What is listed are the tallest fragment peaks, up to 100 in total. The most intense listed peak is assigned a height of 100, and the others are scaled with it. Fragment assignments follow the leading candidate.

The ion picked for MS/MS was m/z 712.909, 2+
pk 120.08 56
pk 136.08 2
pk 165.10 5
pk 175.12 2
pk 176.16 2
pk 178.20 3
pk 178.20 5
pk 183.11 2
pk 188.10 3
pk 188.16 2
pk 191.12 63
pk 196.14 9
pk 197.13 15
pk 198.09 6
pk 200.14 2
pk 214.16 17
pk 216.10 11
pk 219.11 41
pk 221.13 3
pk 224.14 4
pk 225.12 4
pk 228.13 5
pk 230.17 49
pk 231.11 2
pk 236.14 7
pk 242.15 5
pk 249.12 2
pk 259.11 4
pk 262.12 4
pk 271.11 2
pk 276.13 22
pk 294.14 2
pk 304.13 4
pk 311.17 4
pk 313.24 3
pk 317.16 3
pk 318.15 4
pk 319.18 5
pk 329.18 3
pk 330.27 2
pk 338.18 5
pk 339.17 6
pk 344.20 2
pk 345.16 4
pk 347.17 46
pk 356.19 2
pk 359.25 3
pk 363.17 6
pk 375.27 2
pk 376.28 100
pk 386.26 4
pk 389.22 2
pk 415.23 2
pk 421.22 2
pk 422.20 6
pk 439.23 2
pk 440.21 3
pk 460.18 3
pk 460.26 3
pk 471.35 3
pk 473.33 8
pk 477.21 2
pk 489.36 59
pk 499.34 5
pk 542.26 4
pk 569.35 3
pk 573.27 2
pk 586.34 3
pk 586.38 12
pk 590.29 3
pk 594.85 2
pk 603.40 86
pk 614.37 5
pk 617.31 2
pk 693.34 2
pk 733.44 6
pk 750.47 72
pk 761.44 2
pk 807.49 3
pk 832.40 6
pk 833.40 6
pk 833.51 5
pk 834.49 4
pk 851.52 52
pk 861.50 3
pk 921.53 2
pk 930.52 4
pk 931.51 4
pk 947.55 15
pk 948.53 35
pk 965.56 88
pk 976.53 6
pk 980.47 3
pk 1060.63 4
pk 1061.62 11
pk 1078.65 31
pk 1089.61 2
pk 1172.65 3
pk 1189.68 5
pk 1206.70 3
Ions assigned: {"y1": 376.28, "y2": 489.36, "y3": 603.40, "y4": 750.47, "y5": 851.52, "y6": 965.56, "y7": 1078.65, "y8": 1206.70, "b2": 219.11, "b3": 347.17, "b4": 460.26, "y1-NH3": 359.25, "y2-H2O": 471.35, "y3-NH3": 586.38, "y4-NH3": 733.44, "y5-H2O": 833.51, "y5-NH3": 834.49, "y6-H2O": 947.55, "y6-NH3": 948.53, "y7-H2O": 1060.63, "y7-NH3": 1061.62, "y8-NH3": 1189.68, "y8-H2O²⁺": 594.85, "a2": 191.12, "a3": 319.18, "int NT-CO": 188.10, "int NT-H2O": 198.09, "int IN-CO": 200.14, "int QI-CO": 214.16, "int NT": 216.10, "int TF-CO": 221.13, "int IN": 228.13, "int TF-H2O": 231.11, "int QI": 242.15, "int TF": 249.12, "int FN": 262.12, "int FQ": 276.13, "int INT-H2O": 311.17, "int INT": 329.18, "int NTF-H2O": 345.16, "int QIN": 356.19, "int NTF": 363.17, "int FQI": 389.22, "int NTFN": 477.21, "immonium F": 120.08, "tag ion": 230.17}
Top candidate: AFQINTFNLK[+229.1629] (99%)
Mods: a TMT 6/10/11-plex tag on K10
Molecular formula: C64[13C]4H106N15[15N]O17
Calculated monoisotopic mass: 1423.8026 Da
Intensity explained: 82%
Bonds covered: 8 of 9
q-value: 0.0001
Species: Mus musculus
Precursor neutral mass: 1423.803 Da
Order not fixed by the main ion series: A1-F2

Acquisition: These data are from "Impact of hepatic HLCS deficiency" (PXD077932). The sample material stems from Mus musculus. Cleaved with trypsin. The fragmentation method was HCD, and the measurements were made on Orbitrap Fusion Lumos.